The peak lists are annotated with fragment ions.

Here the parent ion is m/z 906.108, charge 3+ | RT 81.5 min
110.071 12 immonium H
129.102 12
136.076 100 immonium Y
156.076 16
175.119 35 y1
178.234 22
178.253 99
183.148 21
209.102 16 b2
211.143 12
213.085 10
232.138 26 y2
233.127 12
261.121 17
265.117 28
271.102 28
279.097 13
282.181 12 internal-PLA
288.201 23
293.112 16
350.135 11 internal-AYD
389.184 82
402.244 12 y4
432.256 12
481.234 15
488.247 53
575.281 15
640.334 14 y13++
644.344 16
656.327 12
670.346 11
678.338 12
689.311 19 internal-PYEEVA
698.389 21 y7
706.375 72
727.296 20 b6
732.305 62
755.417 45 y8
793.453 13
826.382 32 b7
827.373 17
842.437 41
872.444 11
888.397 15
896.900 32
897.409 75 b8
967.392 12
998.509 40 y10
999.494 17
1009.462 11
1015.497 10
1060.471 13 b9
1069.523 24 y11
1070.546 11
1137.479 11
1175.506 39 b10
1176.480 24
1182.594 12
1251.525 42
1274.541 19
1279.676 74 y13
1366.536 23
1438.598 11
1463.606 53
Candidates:
1. AHPYEEVAYDVYPLANEGPAQGIGR, probability 99%
Molecular formula: C122H178N32O39
Calculated monoisotopic mass: 2715.2929 Da
Matched intensity: 37%
Order not fixed by the main ion series: A1-H2, P3-E6, V11-Y12, P13-L14, N16-E17, P19-Q21, G22-I23

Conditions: The biological material was derived from Moorella thermoacetica ATCC 39073. The sample: strain: ATCC 39073. Proteolysis: trypsin. Recorded with HCD fragmentation (instrument: Orbitrap Fusion Lumos).